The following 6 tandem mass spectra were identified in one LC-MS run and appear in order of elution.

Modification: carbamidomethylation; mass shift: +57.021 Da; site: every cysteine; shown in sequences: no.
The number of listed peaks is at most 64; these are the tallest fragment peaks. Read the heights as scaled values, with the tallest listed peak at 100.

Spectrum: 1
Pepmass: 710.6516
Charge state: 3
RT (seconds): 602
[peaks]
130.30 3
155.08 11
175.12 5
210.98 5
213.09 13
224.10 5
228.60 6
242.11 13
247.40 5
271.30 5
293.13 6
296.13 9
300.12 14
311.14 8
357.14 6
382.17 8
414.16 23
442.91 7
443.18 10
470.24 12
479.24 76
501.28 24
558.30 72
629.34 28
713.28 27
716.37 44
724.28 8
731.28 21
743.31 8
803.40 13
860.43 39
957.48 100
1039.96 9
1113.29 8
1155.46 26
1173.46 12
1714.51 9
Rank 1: ETSGGPDSPDTEPGSSAGPTQR (90%)
Elemental formula: C84H132N26O39
Calculated monoisotopic mass: 2128.9145 Da
Backbone bonds with an ion: 9 of 21
Stretches of unproven order: E1-S8, P9-E12, P19-Q21
Peak assignments: 155.08 [int. GP], 175.12 [y1], 213.09 [b2-H2O], 224.10 [int. PGS-H2O], 242.11 [int. PGS], 300.12 [b3-H2O], 357.14 [b4-H2O], 414.16 [b5-H2O], 443.18 [int. PDTE], 470.24 [y10-H2O 2+], 479.24 [y10 2+], 501.28 [y4], 558.30 [y5], 629.34 [y6], 713.28 [b8-H2O], 716.37 [y7], 731.28 [b8], 803.40 [y8], 860.43 [y9], 957.48 [y10], 1155.46 [b12-H2O], 1173.46 [b12]

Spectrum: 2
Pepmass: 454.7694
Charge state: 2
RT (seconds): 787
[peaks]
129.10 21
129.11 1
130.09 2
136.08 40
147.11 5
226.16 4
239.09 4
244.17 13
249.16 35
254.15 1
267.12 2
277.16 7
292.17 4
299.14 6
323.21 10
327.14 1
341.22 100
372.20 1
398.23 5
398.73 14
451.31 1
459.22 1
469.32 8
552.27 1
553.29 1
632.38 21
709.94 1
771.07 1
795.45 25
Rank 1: IYYKPPK (99%)
Elemental formula: C46H69N9O10
Calculated monoisotopic mass: 907.5167 Da
Backbone bonds with an ion: 6 of 6
Stretches of unproven order: none
Peak assignments: 129.10 [y1-H2O], 130.09 [y1-NH3], 136.08 [imm(Y)], 147.11 [y1], 226.16 [y2-H2O], 244.17 [y2], 249.16 [a2], 277.16 [b2], 292.17 [int. YK], 299.14 [int. YY-CO], 323.21 [y3-H2O], 327.14 [int. YY], 341.22 [y3], 398.23 [y6 2+], 451.31 [y4-H2O], 469.32 [y4], 632.38 [y5], 795.45 [y6]

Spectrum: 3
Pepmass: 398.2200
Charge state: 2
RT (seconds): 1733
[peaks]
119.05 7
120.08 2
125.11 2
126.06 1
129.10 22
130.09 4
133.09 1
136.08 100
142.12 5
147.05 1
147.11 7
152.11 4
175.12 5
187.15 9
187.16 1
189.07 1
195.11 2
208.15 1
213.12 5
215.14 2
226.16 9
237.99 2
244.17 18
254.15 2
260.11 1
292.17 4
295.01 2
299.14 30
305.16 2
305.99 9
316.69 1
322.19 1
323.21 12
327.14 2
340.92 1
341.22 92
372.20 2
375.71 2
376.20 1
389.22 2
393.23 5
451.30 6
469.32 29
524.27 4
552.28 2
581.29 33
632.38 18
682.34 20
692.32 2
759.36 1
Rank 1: YYKPPK (90%)
Elemental formula: C40H58N8O9
Calculated monoisotopic mass: 794.4327 Da
Backbone bonds with an ion: 5 of 5
Stretches of unproven order: none
Peak assignments: 129.10 [y1-H2O], 130.09 [y1-NH3], 136.08 [imm(Y)], 147.11 [y1], 195.11 [int. PP], 226.16 [y2-H2O], 244.17 [y2], 292.17 [int. YK], 299.14 [a2], 316.69 [y5 2+], 323.21 [y3-H2O], 327.14 [b2], 341.22 [y3], 389.22 [p-H2O 2+], 451.30 [y4-H2O], 469.32 [y4], 552.28 [b4], 632.38 [y5]

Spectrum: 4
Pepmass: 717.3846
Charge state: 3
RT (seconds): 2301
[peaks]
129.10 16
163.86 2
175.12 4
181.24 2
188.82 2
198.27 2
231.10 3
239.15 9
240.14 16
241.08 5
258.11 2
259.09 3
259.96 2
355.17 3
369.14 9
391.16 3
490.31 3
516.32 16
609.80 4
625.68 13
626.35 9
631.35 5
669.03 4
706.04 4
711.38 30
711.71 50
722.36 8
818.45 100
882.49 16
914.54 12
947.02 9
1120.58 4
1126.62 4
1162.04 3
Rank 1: EEQKPQQRPDLAVDVLER (90%)
Elemental formula: C91H152N28O32
Calculated monoisotopic mass: 2149.1127 Da
Backbone bonds with an ion: 8 of 17
Stretches of unproven order: P5-R8, P9-D10, L11-V13, V15-E17
Peak assignments: 175.12 [y1], 231.10 [a2], 241.08 [b2-H2O], 258.11 [int. EQ], 259.09 [b2], 369.14 [b3-H2O], 516.32 [y4], 609.80 [b10-H2O 2+], 631.35 [y5], 711.38 [p-H2O 3+], 711.71 [p-NH3 3+], 722.36 [int. PQQRPD], 818.45 [y14 2+], 882.49 [y15 2+], 914.54 [y8], 1126.62 [y10]

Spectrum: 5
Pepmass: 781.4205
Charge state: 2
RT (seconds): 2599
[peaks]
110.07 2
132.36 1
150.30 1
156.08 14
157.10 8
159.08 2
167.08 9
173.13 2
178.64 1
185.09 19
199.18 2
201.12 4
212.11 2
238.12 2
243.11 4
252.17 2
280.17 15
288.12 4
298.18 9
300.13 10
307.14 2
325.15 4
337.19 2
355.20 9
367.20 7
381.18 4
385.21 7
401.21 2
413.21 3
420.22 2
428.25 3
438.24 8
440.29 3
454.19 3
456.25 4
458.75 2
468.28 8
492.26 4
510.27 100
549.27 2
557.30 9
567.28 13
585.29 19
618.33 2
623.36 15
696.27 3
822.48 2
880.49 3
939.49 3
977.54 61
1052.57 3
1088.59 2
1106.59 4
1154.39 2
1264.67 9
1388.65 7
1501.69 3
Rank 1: PSISAEPGTVIPLGSH (99%)
Elemental formula: C69H112N18O23
Calculated monoisotopic mass: 1560.8148 Da
Backbone bonds with an ion: 12 of 15
Stretches of unproven order: P1-S2, G8-V10
Peak assignments: 110.07 [imm(H)], 156.08 [y1], 157.10 [a2], 159.08 [int. SA], 167.08 [b2-H2O], 173.13 [int. SI-CO], 185.09 [b2], 201.12 [int. SI], 243.11 [y2], 280.17 [b3-H2O], 288.12 [int. SAE], 298.18 [b3], 300.13 [y3], 355.20 [int. PGTV], 367.20 [b4-H2O], 385.21 [b4], 401.21 [int. ISAE], 413.21 [y4], 428.25 [a5], 438.24 [b5-H2O], 456.25 [b5], 468.28 [int. PGTVI], 492.26 [y5-H2O], 510.27 [y5], 557.30 [a6], 567.28 [b6-H2O], 585.29 [b6], 623.36 [y6], 880.49 [y9], 939.49 [b10], 977.54 [y10], 1052.57 [b11], 1088.59 [y11-H2O], 1106.59 [y11], 1264.67 [y13]

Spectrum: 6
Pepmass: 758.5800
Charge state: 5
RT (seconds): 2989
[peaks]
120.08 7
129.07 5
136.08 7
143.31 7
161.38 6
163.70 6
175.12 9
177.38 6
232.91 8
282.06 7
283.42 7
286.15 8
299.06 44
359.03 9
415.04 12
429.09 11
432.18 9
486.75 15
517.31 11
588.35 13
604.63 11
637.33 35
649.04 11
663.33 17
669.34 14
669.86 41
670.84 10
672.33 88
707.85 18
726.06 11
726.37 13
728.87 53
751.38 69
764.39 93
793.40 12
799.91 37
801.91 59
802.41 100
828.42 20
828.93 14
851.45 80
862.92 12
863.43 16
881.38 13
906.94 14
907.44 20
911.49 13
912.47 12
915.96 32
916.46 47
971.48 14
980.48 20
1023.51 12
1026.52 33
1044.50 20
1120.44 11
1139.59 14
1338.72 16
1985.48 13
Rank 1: LPEKDRETDTSALAAGSSQ(+0.98)EVTYAQLDHWALTQR (95%)
Elemental formula: C162H254N46O59
Calculated monoisotopic mass: 3787.8289 Da
Backbone bonds with an ion: 17 of 33
Stretches of unproven order: L1-A12, A24-Q25, H28-W29, L31-Q33
Peak assignments: 129.07 [int. AG], 136.08 [imm(Y)], 175.12 [y1], 286.15 [y2-NH3], 517.31 [y4], 588.35 [y5], 663.33 [b12-H2O 2+], 669.86 [y11 2+], 672.33 [b12 2+], 728.87 [b13 2+], 751.38 [y12 2+], 764.39 [b14 2+], 793.40 [y13-NH3 2+], 799.91 [b15 2+], 801.91 [y13 2+], 802.41 [y13 2+ isotope], 828.42 [b16 2+], 851.45 [y14 2+], 862.92 [b17-H2O 2+], 863.43 [b17-NH3 2+], 906.94 [b18-NH3 2+], 907.44 [y15-NH3 2+], 911.49 [y7], 915.96 [y15 2+], 916.46 [y15 2+ isotope], 971.48 [y16-H2O 2+], 980.48 [y16 2+], 1026.52 [y8], 1044.50 [b20 2+], 1139.59 [y9], 1338.72 [y11]

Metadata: organism=Homo sapiens. Precursor fragmentation: HCD.